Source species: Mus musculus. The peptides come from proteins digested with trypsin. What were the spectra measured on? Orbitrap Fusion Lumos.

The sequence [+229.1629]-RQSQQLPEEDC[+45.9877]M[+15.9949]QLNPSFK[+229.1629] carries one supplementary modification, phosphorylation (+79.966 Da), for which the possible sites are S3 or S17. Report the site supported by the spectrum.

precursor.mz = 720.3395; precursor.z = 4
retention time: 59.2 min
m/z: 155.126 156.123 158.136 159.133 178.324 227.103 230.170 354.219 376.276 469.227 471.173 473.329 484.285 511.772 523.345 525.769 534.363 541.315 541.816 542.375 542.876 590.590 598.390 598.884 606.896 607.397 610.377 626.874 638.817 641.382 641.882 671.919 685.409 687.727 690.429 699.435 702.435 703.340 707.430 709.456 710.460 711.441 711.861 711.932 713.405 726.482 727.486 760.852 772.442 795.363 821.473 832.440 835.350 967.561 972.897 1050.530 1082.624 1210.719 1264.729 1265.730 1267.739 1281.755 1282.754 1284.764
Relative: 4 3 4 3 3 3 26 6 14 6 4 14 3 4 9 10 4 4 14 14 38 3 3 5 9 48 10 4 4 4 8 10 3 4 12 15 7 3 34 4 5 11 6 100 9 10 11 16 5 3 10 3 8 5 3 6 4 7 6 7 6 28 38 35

The modified site is S3, giving [+229.1629]-RQS[+79.9663]QQLPEEDC[+45.9877]M[+15.9949]QLNPSFK[+229.1629]. The modification must be on S3, not on S17, to fit y(4)+ at 707.430, b(10)++ at 760.852 and y(5)+ at 821.473.

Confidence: 0.99
What each peak is:
y(4)+: 707.43
whole tag: 230.17
b(10)++: 760.85
y(1)+: 376.28
y(5)+: 821.47
b(6)++: 525.77
y(3)+: 610.38
y(2)+: 523.35
b(11)++: 835.35
y(4)++: 354.22
b(10)-H3PO4++: 711.86
b(5)++: 469.23
b(6)+: 1050.53
b(8)++: 638.82
PEED internal: 471.17
b(9)++: 703.34
b(13)++: 972.90